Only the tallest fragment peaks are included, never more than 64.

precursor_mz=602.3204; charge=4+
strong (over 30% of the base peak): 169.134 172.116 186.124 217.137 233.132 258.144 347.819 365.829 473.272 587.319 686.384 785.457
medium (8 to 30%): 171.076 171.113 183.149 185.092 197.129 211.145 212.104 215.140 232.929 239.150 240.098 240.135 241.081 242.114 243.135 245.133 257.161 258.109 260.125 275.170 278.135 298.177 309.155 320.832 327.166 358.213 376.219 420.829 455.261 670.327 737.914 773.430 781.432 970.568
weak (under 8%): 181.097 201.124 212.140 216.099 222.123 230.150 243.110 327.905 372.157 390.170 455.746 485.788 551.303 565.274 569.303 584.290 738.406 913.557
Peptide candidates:
1. M[Oxidation]IEQNTKSPLFMGKVVNPTQK (confidence 50%)
2. MIEQNTKSPLFM[Oxidation]GKVVNPTQK (confidence 50%)
Same sequence; the site is what is uncertain.
Measured neutral mass: 2405.252 Da
Labelled peaks (best match): y2 +QK = 275.170; y3 +T = 376.219; y4 +P = 473.272; y5 +N = 587.319; y6 +V = 686.384; y7 +V = 785.457; y8 +K = 913.557; y9 +G = 970.568; y9++ = 485.788; y10++ +M = 551.303; y14++ = 773.430; b3 +M[Oxidation]IE = 390.170; y2-H2O = 257.161; y2-NH3 = 258.144; y3-H2O = 358.213; y4-H2O = 455.261; y5-H2O = 569.303; b2-CH4SO = 197.129; b3-H2O = 372.157; a2 = 233.132; internal SPL = 298.177; internal PTQ-H2O = 309.155; internal PTQ = 327.166

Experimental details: Taxonomy: Homo sapiens. Urine diluted with urea/NH4OH/SDS, 20 kDa ultrafiltration, PD-10 desalting, lyophilised, reconstituted in water; CE-MS/MS on Orbitrap Velos, positive mode, HCD top 20. Conditions of this sample: material: urine; method: CE-MS/MS, Orbitrap Velos, positive mode, HCD. Proteolytic digestion was not part of the sample preparation.